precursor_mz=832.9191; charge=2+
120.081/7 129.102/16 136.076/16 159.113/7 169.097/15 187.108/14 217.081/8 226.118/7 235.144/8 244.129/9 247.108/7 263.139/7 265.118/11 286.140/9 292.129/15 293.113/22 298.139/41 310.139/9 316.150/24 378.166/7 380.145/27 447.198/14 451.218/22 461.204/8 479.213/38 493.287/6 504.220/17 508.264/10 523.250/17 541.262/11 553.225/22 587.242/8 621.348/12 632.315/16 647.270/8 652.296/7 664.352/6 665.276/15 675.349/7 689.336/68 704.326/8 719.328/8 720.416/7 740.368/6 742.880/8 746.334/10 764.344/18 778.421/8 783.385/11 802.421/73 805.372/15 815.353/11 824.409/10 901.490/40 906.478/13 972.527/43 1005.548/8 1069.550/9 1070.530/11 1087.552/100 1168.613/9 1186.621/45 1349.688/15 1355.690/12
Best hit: VSEYVDAVLGKGHQY, 99%
Chemical formula: C75H113N19O24
Theoretical neutral mass: 1663.8206 Da
Matched intensity: 75%
Cleavages seen: 13 of 14
Source protein: Nuclear pore complex protein Nup160 (NUP160, Q12769)
Organism: Homo sapiens
Ion assignments: y2 = 310.139, y3 = 447.198, y4 = 504.220, y5 = 632.315, y6 = 689.336, y7 = 802.421, y8 = 901.490, y9 = 972.527, y10 = 1087.552, y11 = 1186.621, y12 = 1349.688, y12^2+ = 675.349, y14^2+ = 783.385, b2 = 187.108, b3 = 316.150, b4 = 479.213, b7 = 764.344, b13 = 1355.690, y2-18 = 292.129, y2-17 = 293.113, y10-18 = 1069.550, y10-17 = 1070.530, y11-18 = 1168.613, b2-18 = 169.097, b3-18 = 298.139, b4-18 = 461.204, b7-18 = 746.334, a2 = 159.113, a4 = 451.218, prec-17^2+ = 824.409, int(SE) = 217.081, int(YV-28) = 235.144, int(YV) = 263.139, int(VDA) = 286.140, int(YVD) = 378.166, int(SEY) = 380.145, imm(Y) = 136.076

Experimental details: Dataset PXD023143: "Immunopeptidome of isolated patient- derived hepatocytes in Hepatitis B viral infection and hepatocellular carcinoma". Organism of origin: Homo sapiens. Conditions of this sample: extract: HLA-I bound peptides (immunoprecipitation). No digest: the peptides were measured without adding a protease. Instrument: Orbitrap Fusion Lumos (fragmentation by HCD).